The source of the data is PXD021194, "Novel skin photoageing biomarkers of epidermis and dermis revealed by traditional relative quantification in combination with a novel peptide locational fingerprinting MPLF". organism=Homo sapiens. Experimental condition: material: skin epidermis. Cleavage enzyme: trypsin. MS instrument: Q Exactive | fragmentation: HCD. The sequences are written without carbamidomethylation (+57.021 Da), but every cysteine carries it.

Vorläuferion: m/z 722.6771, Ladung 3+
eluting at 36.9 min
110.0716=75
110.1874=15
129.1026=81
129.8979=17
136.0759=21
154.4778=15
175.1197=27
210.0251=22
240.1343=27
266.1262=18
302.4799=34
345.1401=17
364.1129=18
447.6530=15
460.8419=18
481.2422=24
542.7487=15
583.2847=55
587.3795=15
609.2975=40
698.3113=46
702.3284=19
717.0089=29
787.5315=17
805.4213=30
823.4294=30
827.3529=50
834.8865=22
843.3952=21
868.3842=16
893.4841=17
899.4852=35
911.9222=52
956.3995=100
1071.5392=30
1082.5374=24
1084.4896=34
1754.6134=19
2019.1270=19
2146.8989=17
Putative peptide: (fo)-TTIHQLTMQKEEDTSGYR - 65% or T(fo)TIHQLTMQKEEDTSGYR - 10% or TT(fo)IHQLTMQKEEDTSGYR - 10% or something unlisted - 15%
Source protein: Desmoplakin (DSP, P15924)
Position in protein: 1375-1392
Organism: Homo sapiens
Peak annotations (first sequence): imm(H) (110.07); imm(Y) (136.08); y1 (175.12); int. HQ (266.13); b4 (481.24); y9^2+ (542.75); y5 (583.28); b5 (609.30); y6 (698.31); precursor-17^3+ (717.01); b7-18 (805.42); b7 (823.43); y7 (827.35); y14-17^2+ (834.89); y14^2+ (843.40); y15^2+ (911.92); y8 (956.40); b9 (1082.54); y9 (1084.49)